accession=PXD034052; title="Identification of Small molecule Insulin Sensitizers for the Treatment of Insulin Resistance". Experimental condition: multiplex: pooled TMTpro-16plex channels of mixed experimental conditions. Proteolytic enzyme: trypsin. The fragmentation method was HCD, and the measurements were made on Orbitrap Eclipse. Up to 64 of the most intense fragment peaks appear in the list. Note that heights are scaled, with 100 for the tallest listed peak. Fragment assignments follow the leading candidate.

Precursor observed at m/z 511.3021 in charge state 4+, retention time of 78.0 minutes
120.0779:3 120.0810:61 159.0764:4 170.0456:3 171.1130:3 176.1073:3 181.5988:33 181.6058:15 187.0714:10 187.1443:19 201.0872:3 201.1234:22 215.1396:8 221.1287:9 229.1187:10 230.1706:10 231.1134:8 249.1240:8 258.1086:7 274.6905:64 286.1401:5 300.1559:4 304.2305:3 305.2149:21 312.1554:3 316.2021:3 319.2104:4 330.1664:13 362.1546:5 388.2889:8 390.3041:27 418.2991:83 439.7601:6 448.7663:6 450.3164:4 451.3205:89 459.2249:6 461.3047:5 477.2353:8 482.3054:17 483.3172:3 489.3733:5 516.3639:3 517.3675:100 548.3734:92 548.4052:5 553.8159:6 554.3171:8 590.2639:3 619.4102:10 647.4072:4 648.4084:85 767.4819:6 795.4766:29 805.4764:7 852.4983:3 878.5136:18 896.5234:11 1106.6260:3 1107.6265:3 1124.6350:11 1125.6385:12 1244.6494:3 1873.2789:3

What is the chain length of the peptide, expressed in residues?
Residue count: 13.

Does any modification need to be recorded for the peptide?
Yes, modified as follows: a TMTpro tag on the N-terminus and a TMTpro tag on K13.

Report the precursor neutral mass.
The calculation (m/z − 1.00728) × 4 returns 2041.179 Da.

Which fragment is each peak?
451.3205 y1 +K(+304.21) | 548.3734 y2 +P | 274.6905 y2 2+ | 619.4102 y3 +A | 805.4764 y5 +GE | 418.2991 b1 +(+304.21)-I | 517.3675 b2 +V | 648.4084 b3 +M | 795.4766 b4 +F | 896.5234 b5 +T | 1124.6350 b7 +ID | 878.5136 b5-H2O | 1106.6260 b7-H2O | 390.3041 a1 | 489.3733 a2 | 767.4819 a4 | 159.0764 GE-CO internal | 171.1130 IG internal | 187.0714 GE internal | 187.1443 TI-CO internal | 201.0872 EA internal | 201.1234 ID-CO internal | 215.1396 TI internal | 221.1287 FT-CO internal | 229.1187 ID internal | 231.1134 FT-H2O internal | 249.1240 FT internal | 258.1086 GEA internal | 286.1401 DIG internal | 300.1559 IGE internal | 312.1554 TID-H2O internal | 330.1664 TID internal | 477.2353 FTID internal | 120.0810 immonium F | 305.2149 whole tag | 1107.6265 b7-H2O isotope | 1125.6385 b7 isotope

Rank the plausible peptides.
1) (+304.21)-IVMFTIDIGEAPK(+304.21) (99%)

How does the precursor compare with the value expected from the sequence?
The calculated m/z comes out at 511.3017, for an error of +0.7 ppm.

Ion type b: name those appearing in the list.
b1, b2, b3, b4, b5 and b7.

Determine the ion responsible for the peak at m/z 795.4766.
m/z: 795.4766 | Ion: b4 | Description: the first 4 residues (IVMF), charge 1+

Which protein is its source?
Transmembrane emp24 domain-containing protein 2 (Tmed2, Q9R0Q3), residues 105 to 117.